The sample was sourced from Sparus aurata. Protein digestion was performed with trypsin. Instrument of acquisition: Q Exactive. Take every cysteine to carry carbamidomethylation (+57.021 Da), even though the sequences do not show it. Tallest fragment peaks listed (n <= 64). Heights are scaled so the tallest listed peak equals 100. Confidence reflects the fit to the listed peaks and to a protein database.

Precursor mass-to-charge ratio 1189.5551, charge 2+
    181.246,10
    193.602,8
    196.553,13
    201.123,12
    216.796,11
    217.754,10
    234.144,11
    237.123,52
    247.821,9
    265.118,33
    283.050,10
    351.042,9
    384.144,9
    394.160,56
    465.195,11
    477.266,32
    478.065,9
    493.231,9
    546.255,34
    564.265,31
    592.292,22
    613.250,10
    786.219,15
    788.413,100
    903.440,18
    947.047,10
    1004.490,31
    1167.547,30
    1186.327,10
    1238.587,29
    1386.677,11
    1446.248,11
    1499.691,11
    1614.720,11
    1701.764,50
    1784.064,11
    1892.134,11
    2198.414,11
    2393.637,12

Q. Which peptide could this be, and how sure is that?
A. TYEVAISDNFAYTDPVDGSVSK
Probability: 99%

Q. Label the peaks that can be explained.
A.
201.12,internal-IS
234.14,y2
237.12,a2
265.12,b2
394.16,b3
477.27,y5
493.23,b4
546.26,b5-H2O
564.27,b5
592.29,y6
788.41,y8
903.44,y9
1004.49,y10
1167.55,y11
1238.59,y12
1499.69,y14
1614.72,y15
1701.76,y16

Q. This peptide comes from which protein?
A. Phosphoglucomutase 1 (efcab7, A0A671W646), residues 546 to 567.

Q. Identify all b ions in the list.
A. b2, b3, b4 and b5.